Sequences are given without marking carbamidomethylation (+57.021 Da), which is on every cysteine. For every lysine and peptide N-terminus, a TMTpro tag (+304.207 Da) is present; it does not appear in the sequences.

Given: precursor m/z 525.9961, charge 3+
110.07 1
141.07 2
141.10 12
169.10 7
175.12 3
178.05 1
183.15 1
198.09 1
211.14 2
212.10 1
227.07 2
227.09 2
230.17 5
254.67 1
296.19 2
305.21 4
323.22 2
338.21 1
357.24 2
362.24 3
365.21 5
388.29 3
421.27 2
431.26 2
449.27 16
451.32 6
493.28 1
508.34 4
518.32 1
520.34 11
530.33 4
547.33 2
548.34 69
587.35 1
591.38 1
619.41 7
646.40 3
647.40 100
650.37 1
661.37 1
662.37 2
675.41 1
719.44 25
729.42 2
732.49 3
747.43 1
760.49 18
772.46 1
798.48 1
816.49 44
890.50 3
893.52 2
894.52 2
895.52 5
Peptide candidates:
1) GSVVLPAGT(-h2o)GK [0.90]
Elemental formula: C59[13C]14H124N14[15N]4O19 | Theoretical neutral mass: 1574.9641 Da | Precursor mass error: +1.5 ppm | Matched intensity: 86% | Neutral mass: 1574.966 Da
Peak labels:
* 647.40 = b4
* 548.34 = b3
* 816.49 = y6
* 719.44 = y5
* 760.49 = b5
* 449.27 = b2
* 141.10 = internal PA-CO
* 520.34 = a3
* 169.10 = internal PA
* 619.41 = a4
* 451.32 = y1
* 508.34 = y2
* 305.21 = cleaved tag
* 530.33 = b3-H2O
* 732.49 = a5
* 362.24 = b1
* 296.19 = y3 2+
* 431.26 = b2-H2O
* 211.14 = internal LP
* 141.07 = internal GT(-h2o)
* 421.27 = a2
* 254.67 = y2 2+
* 198.09 = internal GT(-h2o)G
* 798.48 = y6-H2O
* 591.38 = y3
* 183.15 = internal LP-CO
* 212.10 = internal AGT(-h2o)

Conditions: Proteolysis: trypsin. The measurements were made on Orbitrap Exploris 480. Fragments with a clear isotope pattern were recalculated as singly charged ions.